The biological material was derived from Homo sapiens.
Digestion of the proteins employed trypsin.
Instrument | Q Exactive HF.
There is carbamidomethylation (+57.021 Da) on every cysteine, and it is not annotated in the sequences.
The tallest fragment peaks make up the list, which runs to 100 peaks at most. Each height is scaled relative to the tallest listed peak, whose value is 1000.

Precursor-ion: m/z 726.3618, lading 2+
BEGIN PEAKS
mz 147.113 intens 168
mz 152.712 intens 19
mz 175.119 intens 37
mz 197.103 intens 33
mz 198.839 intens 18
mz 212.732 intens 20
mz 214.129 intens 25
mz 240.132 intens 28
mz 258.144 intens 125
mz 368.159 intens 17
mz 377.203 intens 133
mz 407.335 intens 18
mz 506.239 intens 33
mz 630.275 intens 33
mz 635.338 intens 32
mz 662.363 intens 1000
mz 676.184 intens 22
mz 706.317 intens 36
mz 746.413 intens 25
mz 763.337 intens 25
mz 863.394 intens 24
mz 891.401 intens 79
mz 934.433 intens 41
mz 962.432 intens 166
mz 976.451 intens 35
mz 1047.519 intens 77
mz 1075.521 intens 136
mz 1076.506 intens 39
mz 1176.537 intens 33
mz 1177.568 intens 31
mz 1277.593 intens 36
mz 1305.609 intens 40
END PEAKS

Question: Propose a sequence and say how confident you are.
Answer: GRYEAEGQALTEK
Assignment confidence: secure

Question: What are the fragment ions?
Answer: 147.113 = y1, 197.103 = b2-17, 214.129 = b2, 258.144 = y2-18, 377.203 = y3, 506.239 = b4, 706.317 = b6, 746.413 = y7, 763.337 = b7, 891.401 = b8, 934.433 = a9, 962.432 = b9, 1047.519 = a10, 1075.521 = b10, 1305.609 = b12

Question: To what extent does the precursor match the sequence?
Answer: From the calculated m/z, 726.3599, an error of +2.6 ppm follows.